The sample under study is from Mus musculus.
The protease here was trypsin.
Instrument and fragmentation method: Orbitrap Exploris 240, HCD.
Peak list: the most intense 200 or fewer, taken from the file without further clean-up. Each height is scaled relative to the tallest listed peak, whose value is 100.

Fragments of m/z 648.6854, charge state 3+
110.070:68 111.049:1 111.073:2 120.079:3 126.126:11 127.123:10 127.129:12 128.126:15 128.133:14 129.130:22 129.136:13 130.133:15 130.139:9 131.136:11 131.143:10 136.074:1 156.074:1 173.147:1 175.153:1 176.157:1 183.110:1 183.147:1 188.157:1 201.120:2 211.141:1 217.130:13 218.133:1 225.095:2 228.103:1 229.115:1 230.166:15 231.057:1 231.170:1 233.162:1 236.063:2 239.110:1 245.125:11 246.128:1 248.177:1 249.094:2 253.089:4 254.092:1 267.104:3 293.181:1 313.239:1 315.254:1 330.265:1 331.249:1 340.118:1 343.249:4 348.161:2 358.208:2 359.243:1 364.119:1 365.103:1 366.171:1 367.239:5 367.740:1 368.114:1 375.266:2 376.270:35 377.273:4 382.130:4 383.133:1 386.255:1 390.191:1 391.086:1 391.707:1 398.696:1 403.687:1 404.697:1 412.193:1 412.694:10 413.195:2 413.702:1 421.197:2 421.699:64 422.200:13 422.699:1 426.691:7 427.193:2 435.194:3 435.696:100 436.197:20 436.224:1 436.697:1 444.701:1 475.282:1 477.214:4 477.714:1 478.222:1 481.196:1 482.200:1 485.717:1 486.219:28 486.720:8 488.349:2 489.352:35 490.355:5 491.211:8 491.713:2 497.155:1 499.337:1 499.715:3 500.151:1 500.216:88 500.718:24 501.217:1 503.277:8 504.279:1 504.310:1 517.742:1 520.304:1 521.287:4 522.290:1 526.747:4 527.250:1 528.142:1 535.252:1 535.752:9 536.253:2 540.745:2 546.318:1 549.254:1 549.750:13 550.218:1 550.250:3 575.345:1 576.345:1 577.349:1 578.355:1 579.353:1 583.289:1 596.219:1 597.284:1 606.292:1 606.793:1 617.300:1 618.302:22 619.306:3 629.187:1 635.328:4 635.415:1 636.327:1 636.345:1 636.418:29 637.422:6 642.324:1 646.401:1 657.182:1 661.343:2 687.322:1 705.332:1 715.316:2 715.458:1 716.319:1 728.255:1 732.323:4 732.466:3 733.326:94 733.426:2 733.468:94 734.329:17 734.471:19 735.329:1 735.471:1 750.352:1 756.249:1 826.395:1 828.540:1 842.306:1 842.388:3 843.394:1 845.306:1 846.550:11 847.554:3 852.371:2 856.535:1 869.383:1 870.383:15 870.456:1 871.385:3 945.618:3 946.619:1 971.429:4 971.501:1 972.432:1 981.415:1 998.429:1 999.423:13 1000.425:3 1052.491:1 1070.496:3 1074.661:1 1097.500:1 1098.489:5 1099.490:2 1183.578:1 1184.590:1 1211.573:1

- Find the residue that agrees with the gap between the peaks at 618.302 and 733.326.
  Peak-to-peak difference 115.024; matches aspartate (D), residue mass 115.027.

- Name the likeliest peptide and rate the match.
  (tmt)-LC(cam)N(deam)DHEVLPFIK(tmt)
Confidence: 99%

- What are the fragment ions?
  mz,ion
110.070,immonium H
111.073,immonium H 13C
120.079,immonium F
126.126,reporter ion
127.123,reporter ion
127.129,reporter ion
128.126,reporter ion
128.133,reporter ion
129.130,reporter ion
129.136,reporter ion
130.133,reporter ion
130.139,reporter ion
131.136,reporter ion
131.143,reporter ion
183.147,int. LP-CO
201.120,int. EV-CO
211.141,int. LP
217.130,int. PF-CO
218.133,int. PF-CO 13C
225.095,int. DH-CO
229.115,int. EV
230.166,cleaved tag
231.057,int. N(deam)D
231.170,cleaved tag 13C
239.110,int. HE-CO
245.125,int. PF
246.128,int. PF 13C
249.094,int. HE-H2O
253.089,int. DH
254.092,int. DH 13C
267.104,int. HE
315.254,a1+
343.249,b1+
348.161,int. HEV-H2O
358.208,int. LPF
359.243,y1-NH3+
364.119,int. DHE-H2O
366.171,int. HEV
367.239,y4++
367.740,y4++ 13C
368.114,int. N(deam)DH
376.270,y1+
377.273,y1+ 13C
382.130,int. DHE
383.133,int. DHE 13C
391.086,int. C(cam)N(deam)D
426.691,b5-H2O++
427.193,b5-H2O++ 13C
435.696,b5++
436.197,b5++ 13C
436.697,b5++ 13C2
475.282,a2+
481.196,int. DHEV
482.200,int. DHEV 13C
489.352,y2+
490.355,y2+ 13C
491.211,b6-H2O++
491.713,b6-H2O++ 13C
497.155,int. N(deam)DHE
500.216,b6++
500.718,b6++ 13C
501.217,b6++ 13C2
503.277,b2+
504.279,b2+ 13C
528.142,int. C(cam)N(deam)DH
540.745,b7-H2O++
549.750,b7++
550.250,b7++ 13C
597.284,b8-H2O++
606.292,b8++
606.793,b8++ 13C
618.302,b3+
619.306,b3+ 13C
636.418,y3+
637.422,y3+ 13C
705.332,a4+
715.316,b4-H2O+
715.458,y4-H2O+
716.319,b4-H2O+ 13C
733.326,b4+
733.468,y4+
734.329,b4+ 13C
734.471,y4+ 13C
735.329,b4+ 13C2
735.471,y4+ 13C2
842.388,a5+
843.394,a5+ 13C
846.550,y5+
847.554,y5+ 13C
852.371,b5-H2O+
870.383,b5+
871.385,b5+ 13C
945.618,y6+
946.619,y6+ 13C
971.429,a6+
972.432,a6+ 13C
981.415,b6-H2O+
999.423,b6+
1000.425,b6+ 13C
1070.496,a7+
1074.661,y7+
1098.489,b7+
1099.490,b7+ 13C
1183.578,a8+
1184.590,a8+ 13C
1211.573,b8+

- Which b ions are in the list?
  b1, b2, b3, b4, b5, b6, b7 and b8.